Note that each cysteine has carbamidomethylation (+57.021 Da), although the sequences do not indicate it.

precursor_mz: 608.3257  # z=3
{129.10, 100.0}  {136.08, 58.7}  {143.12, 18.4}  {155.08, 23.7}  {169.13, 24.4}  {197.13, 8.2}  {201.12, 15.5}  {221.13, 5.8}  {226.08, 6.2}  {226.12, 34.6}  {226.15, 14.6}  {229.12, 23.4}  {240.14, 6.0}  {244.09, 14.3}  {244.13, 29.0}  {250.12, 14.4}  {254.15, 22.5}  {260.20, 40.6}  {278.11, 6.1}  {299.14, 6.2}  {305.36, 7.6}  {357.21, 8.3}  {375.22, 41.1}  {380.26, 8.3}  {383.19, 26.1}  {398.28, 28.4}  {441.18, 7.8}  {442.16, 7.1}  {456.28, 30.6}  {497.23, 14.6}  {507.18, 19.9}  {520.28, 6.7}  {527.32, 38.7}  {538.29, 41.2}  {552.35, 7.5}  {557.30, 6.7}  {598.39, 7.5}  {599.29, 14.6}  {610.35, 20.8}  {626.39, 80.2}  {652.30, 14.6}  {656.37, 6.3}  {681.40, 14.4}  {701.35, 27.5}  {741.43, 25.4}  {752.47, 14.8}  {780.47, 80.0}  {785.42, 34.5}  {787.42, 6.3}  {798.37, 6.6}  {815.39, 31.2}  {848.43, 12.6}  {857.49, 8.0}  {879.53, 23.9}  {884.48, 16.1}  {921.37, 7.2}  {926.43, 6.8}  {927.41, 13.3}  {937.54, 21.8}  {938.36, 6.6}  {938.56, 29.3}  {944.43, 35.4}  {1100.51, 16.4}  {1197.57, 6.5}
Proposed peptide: GIKVEVPGVENYYDKL, probability 99%
PTMs: none
Formula: C84H131N19O26
Calculated monoisotopic mass: 1821.9513 Da
Mass error: +2.2 ppm
Organism: Verticillium dahliae
Peak annotations: 136.08 (Y immonium); 143.12 (a2); 155.08 (int. PG); 169.13 (int. VP-CO); 197.13 (int. VP); 201.12 (int. VE-CO); 226.08 (int. EN-H2O); 229.12 (int. VE); 244.09 (int. EN); 244.13 (int. DK); 250.12 (int. NY-CO); 254.15 (int. VPG); 260.20 (y2); 278.11 (int. NY); 357.21 (y3-H2O); 375.22 (y3); 380.26 (b4-H2O); 383.19 (int. EVPG); 398.28 (b4); 441.18 (int. NYY); 442.16 (int. YYD); 456.28 (int. KVEV); 497.23 (int. PGVEN); 520.28 (y4-H2O); 527.32 (b5); 538.29 (y4); 598.39 (a6); 599.29 (y10^2); 626.39 (b6); 701.35 (y5); 752.47 (a8); 780.47 (b8); 798.37 (y6-NH3); 815.39 (y6); 879.53 (b9); 926.43 (y7-H2O); 927.41 (y7-NH3); 944.43 (y7); 1100.51 (y9); 1197.57 (y10)

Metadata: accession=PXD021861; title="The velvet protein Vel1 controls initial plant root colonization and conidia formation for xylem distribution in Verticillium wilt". This sample is of Verticillium dahliae JR2 origin. Recorded for this sample: strain: JR2; material: vegetative mycelium; medium: potato dextrose medium; time: 72 h growth; extract: GFP-Trap affinity pull-down eluate. Digestion enzyme: trypsin. The measurements used Q Exactive HF as the mass spectrometer and HCD for fragmentation.